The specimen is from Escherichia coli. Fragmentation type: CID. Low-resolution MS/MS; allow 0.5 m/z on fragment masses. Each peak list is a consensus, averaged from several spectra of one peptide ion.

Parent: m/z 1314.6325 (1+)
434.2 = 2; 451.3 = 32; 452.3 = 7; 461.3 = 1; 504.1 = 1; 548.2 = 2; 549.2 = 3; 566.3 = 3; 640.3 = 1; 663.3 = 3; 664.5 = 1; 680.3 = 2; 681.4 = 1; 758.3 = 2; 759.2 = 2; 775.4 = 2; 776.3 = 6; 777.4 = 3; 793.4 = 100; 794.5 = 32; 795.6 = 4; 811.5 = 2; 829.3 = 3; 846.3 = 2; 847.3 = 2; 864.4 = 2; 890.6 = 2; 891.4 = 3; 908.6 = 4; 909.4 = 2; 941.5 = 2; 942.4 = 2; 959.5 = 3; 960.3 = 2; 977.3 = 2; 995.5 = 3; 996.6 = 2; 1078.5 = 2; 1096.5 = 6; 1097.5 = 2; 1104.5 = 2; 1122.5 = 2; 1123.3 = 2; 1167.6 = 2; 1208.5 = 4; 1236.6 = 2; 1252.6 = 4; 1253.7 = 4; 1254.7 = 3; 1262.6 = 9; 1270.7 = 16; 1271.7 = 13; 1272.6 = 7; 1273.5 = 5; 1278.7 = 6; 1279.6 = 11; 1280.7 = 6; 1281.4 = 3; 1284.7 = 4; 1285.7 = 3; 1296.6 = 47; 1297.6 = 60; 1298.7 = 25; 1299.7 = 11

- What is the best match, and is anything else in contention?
  FATSDLNDLYR, 99%

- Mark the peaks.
  793.4: y6 | 1297.6: precursor-NH3 | 1296.6: precursor-H2O | 794.5: y6 13C | 451.3: y3 | 452.3: y3 13C